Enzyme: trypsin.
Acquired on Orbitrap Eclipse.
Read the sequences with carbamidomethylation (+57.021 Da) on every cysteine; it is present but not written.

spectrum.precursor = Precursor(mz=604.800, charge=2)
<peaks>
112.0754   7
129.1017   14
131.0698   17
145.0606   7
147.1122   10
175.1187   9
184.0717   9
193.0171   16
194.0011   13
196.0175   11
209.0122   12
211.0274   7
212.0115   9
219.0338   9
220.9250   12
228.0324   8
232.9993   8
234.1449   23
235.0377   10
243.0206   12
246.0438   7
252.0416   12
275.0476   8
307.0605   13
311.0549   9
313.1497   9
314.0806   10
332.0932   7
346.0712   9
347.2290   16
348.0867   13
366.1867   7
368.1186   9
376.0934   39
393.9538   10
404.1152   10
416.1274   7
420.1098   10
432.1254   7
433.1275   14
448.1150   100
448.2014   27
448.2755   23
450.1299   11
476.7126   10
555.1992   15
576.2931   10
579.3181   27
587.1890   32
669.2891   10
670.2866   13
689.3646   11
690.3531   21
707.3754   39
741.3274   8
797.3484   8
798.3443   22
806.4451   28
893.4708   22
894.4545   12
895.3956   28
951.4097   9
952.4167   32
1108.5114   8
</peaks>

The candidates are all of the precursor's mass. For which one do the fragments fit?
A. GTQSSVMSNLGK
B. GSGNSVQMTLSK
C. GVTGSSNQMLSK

Result: B, GSGNSVQMTLSK. Ion matches (b and y): 2 for A, 10 for B and 4 for C.

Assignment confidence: 0.99
Peak labels:
707.3754 → y6
806.4451 → y7
579.3181 → y5
448.2755 → y4
234.1449 → y2
893.4708 → y8
690.3531 → y6-NH3
347.2290 → y3
129.1017 → y1-H2O
689.3646 → y6-H2O
147.1122 → y1
576.2931 → y11++
184.0717 → b3-H2O
145.0606 → b2